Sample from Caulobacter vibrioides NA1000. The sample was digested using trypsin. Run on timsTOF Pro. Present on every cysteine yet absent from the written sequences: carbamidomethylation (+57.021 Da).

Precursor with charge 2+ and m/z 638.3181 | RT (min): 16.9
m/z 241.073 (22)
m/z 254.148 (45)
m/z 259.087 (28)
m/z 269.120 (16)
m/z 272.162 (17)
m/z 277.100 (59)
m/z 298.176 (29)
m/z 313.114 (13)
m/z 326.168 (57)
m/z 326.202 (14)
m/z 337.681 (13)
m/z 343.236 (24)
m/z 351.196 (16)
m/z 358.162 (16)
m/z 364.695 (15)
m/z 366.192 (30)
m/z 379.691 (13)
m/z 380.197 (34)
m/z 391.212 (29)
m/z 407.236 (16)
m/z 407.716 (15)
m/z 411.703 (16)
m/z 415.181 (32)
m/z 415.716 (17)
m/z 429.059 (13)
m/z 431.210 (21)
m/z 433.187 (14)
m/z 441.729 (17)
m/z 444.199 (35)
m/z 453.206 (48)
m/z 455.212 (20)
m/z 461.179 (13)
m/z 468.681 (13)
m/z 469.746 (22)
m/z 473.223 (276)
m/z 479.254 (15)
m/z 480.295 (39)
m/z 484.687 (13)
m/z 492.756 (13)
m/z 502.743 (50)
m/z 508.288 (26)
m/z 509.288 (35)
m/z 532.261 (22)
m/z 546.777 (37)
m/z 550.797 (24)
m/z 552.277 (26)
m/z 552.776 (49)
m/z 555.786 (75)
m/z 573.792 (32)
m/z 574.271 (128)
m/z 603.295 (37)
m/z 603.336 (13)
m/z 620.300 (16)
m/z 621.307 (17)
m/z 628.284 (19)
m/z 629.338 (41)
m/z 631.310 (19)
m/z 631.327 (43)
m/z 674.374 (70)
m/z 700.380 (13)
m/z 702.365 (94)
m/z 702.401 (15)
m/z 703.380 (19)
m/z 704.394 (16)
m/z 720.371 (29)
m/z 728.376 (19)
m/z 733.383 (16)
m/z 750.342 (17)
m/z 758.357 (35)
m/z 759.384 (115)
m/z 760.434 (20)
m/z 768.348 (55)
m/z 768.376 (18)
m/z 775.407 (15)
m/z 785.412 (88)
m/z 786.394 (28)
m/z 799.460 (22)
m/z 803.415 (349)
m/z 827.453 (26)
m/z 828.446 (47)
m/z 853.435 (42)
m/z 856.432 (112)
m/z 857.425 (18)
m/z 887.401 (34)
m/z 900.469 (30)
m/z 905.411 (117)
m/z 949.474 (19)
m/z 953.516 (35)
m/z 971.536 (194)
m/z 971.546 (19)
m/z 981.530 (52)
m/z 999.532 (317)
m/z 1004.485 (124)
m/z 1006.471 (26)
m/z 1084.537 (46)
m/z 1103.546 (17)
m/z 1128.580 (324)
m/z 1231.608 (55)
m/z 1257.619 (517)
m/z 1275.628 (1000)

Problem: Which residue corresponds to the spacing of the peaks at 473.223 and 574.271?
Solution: A gap of 101.048 fits threonine (T), residue mass 101.048.

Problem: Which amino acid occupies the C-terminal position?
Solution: E = glutamate.

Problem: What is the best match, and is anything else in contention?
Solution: ATVVHGHTPVEE
How sure: 0.99

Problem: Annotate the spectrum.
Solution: 277.100 y2; 473.223 y4; 574.271 y5; 768.348 y7; 905.411 y8; 453.206 y8^2; 1004.485 y9; 502.743 y9^2; 1103.546 y10; 552.277 y10^2; 272.162 b3; 508.288 b5; 702.365 b7; 803.415 b8; 900.469 b9; 999.532 b10; 1128.580 b11; 358.162 y3-18; 455.212 y4-18; 750.342 y7-18; 887.401 y8-18; 444.199 y8-18^2; 254.148 b3-18; 785.412 b8-18; 441.729 b9-18^2; 981.530 b10-18; 555.786 b11-18^2; 480.295 a5; 674.374 a7; 971.536 a10; 1275.628 p; 298.176 internal TPV; 326.168 internal PVE